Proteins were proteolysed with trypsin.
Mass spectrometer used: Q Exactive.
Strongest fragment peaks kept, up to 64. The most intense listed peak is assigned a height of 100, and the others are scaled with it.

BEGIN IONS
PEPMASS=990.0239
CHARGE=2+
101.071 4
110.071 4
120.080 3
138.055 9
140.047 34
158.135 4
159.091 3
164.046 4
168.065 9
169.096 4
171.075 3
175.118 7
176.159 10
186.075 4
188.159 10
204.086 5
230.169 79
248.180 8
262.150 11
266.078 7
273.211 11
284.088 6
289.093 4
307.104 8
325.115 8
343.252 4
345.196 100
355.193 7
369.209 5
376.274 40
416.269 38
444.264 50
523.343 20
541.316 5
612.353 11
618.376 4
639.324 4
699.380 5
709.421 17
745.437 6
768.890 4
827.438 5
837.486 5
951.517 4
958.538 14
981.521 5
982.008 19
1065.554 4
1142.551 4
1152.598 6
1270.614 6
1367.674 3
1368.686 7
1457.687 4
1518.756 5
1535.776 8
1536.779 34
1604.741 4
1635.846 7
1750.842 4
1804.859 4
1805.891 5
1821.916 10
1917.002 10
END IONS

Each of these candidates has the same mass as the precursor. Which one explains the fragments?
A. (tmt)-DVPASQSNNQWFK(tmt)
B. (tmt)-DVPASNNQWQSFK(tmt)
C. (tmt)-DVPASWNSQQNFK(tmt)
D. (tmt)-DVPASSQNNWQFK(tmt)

Candidate A.

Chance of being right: 0.99
Explained peaks: y1 (376.274), y2 (523.343), y3 (709.421), y4 (837.486), y5 (951.517), y6 (1065.554), y7 (1152.598), y9 (1367.674), y11 (1535.776), b1 (345.196), b2 (444.264), b3 (541.316), b4 (612.353), b5 (699.380), b6 (827.438), b9 (1142.551), b10 (1270.614), y11-NH3 (1518.756), a2 (416.269), internal PA (169.096), Imm-Q (101.071), Imm-F (120.080), Imm-W (159.091), intact tag (230.169)